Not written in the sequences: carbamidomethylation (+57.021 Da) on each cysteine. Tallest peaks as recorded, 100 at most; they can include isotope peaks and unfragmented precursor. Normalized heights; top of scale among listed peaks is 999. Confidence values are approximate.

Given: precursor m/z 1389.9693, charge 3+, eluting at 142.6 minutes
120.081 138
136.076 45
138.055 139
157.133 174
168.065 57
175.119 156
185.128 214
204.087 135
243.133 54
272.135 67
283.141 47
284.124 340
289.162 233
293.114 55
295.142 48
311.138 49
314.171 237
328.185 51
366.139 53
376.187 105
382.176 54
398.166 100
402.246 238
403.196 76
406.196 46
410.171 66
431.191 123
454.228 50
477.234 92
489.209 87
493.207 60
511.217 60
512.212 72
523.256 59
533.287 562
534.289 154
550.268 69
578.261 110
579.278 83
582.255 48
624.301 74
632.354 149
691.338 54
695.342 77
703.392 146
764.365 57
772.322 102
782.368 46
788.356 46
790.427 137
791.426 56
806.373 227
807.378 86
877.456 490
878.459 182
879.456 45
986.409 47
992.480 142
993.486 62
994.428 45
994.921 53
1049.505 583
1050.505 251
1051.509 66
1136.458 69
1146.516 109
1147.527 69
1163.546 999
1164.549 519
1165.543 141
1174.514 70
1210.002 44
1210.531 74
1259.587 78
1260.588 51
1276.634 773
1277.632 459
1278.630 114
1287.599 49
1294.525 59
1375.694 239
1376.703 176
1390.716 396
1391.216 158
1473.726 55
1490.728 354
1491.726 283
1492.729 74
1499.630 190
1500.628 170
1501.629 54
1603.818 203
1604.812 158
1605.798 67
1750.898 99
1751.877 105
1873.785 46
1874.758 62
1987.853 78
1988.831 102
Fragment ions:
- y1, 175.12
- y2, 289.16
- y3, 402.25
- y4, 533.29
- y5, 632.35
- y6, 703.39
- y7, 790.43
- y8, 877.46
- y9, 992.48
- y10, 1049.51
- y11, 1163.55
- y12, 1276.63
- y13, 1375.69
- y14, 1490.73
- y15, 1603.82
- b2, 185.13
- b3, 314.17
- b4, 477.23
- b5, 624.30
- b6, 695.34
- b7, 782.37
- b13, 1499.63
- b16, 1873.79
- b17²⁺, 994.43
- y2-NH3, 272.14
- y11-NH3, 1146.52
- b7-H2O, 764.37
- a2, 157.13
- internal LE, 243.13
- internal NPA, 283.14
- internal PAD, 284.12
- internal EY, 293.11
- internal FF, 295.14
- internal YF, 311.14
- internal LDV, 328.19
- internal FLD, 376.19
- internal YFA, 382.18
- internal NPAD, 398.17
- internal LEY, 406.20
- internal DFF, 410.17
- internal PADF, 431.19
- internal PYNN, 489.21
- internal EYFA, 511.22
- internal DFFL, 523.26
- internal PADFF, 578.26
- imm F, 120.08
- imm Y, 136.08
- y4+i, 534.29
- y7+i, 791.43
- y8+i, 878.46
- y8+2i, 879.46
- y9+i, 993.49
- b17²⁺+i, 994.92
- y10+i, 1050.51
- y10+2i, 1051.51
- y11-NH3+i, 1147.53
- y11+i, 1164.55
- y11+2i, 1165.54
- y12+i, 1277.63
- y12+2i, 1278.63
- y13+i, 1376.70
- y14+i, 1491.73
- y14+2i, 1492.73
- b13+i, 1500.63
- b13+2i, 1501.63
- y15+i, 1604.81
Candidate: ALEYFASAGYHCEPYNNPADFFLDVINGDSSAVMLNR
Reliability: 99%
Modified residues: only the fixed ones
Calculated mass: 4166.8779 Da
Matched intensity: 79%
Cleavages seen: 24 of 36
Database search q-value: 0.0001
Protein's organism: Mus musculus

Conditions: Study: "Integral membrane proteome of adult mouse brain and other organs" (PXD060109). The sample was sourced from Mus musculus. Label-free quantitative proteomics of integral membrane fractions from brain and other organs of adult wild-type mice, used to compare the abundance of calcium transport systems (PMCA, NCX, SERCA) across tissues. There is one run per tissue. Enzymatic digestion was performed using trypsin.